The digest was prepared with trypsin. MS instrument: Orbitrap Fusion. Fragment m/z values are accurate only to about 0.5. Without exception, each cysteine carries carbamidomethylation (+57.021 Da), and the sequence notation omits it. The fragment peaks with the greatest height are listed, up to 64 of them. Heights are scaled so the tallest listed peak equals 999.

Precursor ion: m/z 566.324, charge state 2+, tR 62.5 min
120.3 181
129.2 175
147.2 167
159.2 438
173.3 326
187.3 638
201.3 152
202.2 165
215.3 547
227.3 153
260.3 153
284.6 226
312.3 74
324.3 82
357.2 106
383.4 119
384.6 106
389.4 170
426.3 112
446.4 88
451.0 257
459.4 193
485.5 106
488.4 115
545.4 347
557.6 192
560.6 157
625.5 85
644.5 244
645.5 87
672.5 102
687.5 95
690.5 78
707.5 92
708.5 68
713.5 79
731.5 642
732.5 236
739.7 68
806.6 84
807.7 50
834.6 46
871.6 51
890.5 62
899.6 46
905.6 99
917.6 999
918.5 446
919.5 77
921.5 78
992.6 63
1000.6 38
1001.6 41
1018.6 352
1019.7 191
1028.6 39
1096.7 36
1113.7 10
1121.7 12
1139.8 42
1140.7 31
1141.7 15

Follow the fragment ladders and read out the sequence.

The precursor appears at m/z 566.324 with charge 2+; its neutral mass is 1130.633 Da.

The y ions, taken from the C-terminus, build up from water plus a proton (19.018):
y1 147.2: +128.2 = K/Q
y3 389.4: +242.2 = maybe E + L/I, or K/Q + N; order not shown
y ion 545.4: +156.0 = maybe R, or G + V; order not shown
y ion 644.5: +99.1 = V
y ion 731.5: +87.0 = S
y ion 917.6: +186.1 = W
y ion 1018.6: +101.0 = T
Step from the last y ion to MH+: 113.0 = L/I

Together the steps give LTWSV[156.0 Da][242.2 Da](K/Q), with each open stretch written as its mass. Each L may be isoleucine.

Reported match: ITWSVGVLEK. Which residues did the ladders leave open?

Gap 156.0 -> GV (156.090)
Gap 242.2 -> LE (242.127)
Peptide mass: 1130.634 Da (calculated).

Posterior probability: 98%
Assignments:
917.6,y_8+
731.5,y_7+
187.3,a_2+
215.3,b_2+
918.5,y_8+ 13C
159.2,immonium W
1018.6,y_9+
545.4,y_5+
644.5,y_6+
732.5,y_7+ 13C
459.4,y_8++
557.6,precursor-H2O++
1019.7,y_9+ 13C
129.2,y_1-H2O+
389.4,y_3+
147.2,y_1+
383.4,b_3-H2O+
488.4,b_4+ or y_4+
645.5,y_6+ 13C
713.5,y_7-H2O+
899.6,y_8-H2O+
1001.6,y_9-NH3+
1000.6,y_9-H2O+